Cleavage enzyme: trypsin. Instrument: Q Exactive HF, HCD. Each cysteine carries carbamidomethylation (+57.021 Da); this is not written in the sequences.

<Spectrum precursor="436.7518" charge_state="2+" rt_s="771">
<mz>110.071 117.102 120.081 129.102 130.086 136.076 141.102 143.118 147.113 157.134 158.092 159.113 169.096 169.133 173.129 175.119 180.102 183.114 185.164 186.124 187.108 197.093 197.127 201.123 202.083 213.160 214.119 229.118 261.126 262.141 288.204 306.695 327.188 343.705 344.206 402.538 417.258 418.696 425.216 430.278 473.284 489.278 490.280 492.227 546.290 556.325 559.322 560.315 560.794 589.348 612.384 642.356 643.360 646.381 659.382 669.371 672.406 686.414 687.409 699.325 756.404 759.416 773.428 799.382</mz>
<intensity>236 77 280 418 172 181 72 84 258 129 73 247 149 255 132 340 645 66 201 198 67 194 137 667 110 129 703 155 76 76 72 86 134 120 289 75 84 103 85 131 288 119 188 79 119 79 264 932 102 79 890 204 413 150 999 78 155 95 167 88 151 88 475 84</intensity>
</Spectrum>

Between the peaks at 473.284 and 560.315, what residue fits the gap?
Difference 87.031, in line with serine (S) (residue mass 87.032).

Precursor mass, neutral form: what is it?
With 1.00728 as the proton mass, (m/z − 1.00728) × 2 = 871.489 Da.

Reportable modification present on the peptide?
Negative.

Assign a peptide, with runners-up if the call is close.
- VNVSNALR (confidence 99%)

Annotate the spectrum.
158.092: y1-NH3, 175.119: y1, 186.124: a2, 197.093: b2-NH3, 214.119: b2, 288.204: y2, 473.284: y4, 560.315: y5, 642.356: y6-NH3, 659.382: y6, 756.404: y7-NH3, 773.428: y7

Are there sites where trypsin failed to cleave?
No.

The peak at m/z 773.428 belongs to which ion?
The ion y7 accounts for m/z 773.428: the last 7 residues (NVSNALR), charge 1+.

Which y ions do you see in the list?
y1, y2, y4, y5, y6 and y7.

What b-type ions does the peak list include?
b2.